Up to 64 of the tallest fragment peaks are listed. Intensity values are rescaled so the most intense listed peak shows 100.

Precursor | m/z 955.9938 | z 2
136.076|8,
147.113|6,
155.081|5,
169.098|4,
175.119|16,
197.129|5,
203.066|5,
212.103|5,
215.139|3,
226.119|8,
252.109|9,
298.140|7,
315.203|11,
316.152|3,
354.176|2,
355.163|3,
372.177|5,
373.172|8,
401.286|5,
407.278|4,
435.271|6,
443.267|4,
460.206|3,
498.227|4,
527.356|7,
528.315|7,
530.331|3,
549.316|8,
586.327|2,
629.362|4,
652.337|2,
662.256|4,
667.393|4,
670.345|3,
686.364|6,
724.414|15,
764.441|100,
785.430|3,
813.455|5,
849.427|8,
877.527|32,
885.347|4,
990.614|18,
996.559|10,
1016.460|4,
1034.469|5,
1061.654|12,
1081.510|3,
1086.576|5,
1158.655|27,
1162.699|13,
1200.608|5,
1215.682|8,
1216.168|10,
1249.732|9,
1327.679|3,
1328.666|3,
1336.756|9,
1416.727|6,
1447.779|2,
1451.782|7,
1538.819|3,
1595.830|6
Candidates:
- DSLGSDSSTAIIPHELIR - 99%
Theoretical neutral mass: 1909.9745 Da
Share of listed intensity explained: 53%
Cleavages seen: 15 of 17
Protein match: Suppressor of fused homolog (Sufu, Q9Z0P7)
Residues: 345-362
Protein's organism: Mus musculus
Residues the ladder does not order: D1-S2
Matched peaks: 175.12 -> y1, 203.07 -> b2, 298.14 -> b3-H2O, 316.15 -> b3, 355.16 -> b4-H2O, 373.17 -> b4, 401.29 -> y3, 460.21 -> b5, 530.33 -> y4, 662.26 -> b7, 667.39 -> y5, 764.44 -> y6, 877.53 -> y7, 990.61 -> y8, 1016.46 -> b11-H2O, 1034.47 -> b11, 1061.65 -> y9, 1162.70 -> y10, 1249.73 -> y11, 1336.76 -> y12, 1451.78 -> y13, 1538.82 -> y14, 1595.83 -> y15

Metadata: Species sampled: Mus musculus. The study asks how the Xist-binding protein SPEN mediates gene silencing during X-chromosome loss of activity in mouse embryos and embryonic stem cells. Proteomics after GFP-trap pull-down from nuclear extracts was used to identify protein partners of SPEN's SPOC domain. Sample details: material: nuclear extract; extract: GFP-trap immunoprecipitate. Digestion: trypsin. Note that the data were acquired on Q Exactive HF-X with HCD fragmentation.